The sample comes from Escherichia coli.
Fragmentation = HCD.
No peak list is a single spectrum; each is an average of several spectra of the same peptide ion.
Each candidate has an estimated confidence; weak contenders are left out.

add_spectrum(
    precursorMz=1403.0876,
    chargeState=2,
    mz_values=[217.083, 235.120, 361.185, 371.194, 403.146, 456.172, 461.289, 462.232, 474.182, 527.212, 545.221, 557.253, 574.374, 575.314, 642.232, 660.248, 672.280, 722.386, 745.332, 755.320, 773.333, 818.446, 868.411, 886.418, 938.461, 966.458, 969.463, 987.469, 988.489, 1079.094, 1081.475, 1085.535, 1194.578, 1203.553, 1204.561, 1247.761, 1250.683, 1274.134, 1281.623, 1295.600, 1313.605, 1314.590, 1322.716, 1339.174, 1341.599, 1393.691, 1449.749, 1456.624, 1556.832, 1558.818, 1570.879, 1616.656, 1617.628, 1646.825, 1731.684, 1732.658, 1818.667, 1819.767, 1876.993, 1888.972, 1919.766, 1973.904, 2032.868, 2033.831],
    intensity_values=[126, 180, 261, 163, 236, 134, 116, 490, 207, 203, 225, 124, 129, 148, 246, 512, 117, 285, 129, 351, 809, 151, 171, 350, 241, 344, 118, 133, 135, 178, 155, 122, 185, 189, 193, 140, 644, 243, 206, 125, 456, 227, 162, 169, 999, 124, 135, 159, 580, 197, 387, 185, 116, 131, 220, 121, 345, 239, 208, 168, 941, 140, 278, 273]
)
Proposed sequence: TDADAADLITSDC(cam)DPYDS(fo)EFITGER
Conf.: almost certain, 99%
Elemental formula: C116H173N29O50S; Bond coverage: 18 of 24; From protein: Isocitrate lyase (aceA, P0A9G6); Residues: 233-257; Order not fixed by the main ion series: T1-D2, A3-D4, P15-Y16, S18-E19, G23-R25
Ions assigned:
b(2) 217.083
y(3) 361.185
internal AADL 371.194
b(4) 403.146
b(5)-H2O 456.172
y(4) 462.232
b(5) 474.182
b(6)-H2O 527.212
b(6) 545.221
y(5) 575.314
b(7)-H2O 642.232
b(7) 660.248
y(6) 722.386
a(8) 745.332
b(8)-H2O 755.320
b(8) 773.333
b(9)-H2O 868.411
b(9) 886.418
y(8) 966.458
b(10)-H2O 969.463
b(10) 987.469
b(10) isotope 988.489
y(9) 1081.475
y(11) 1341.599
y(12) 1456.624
y(13) 1616.656
y(14) 1731.684
y(16) 1919.766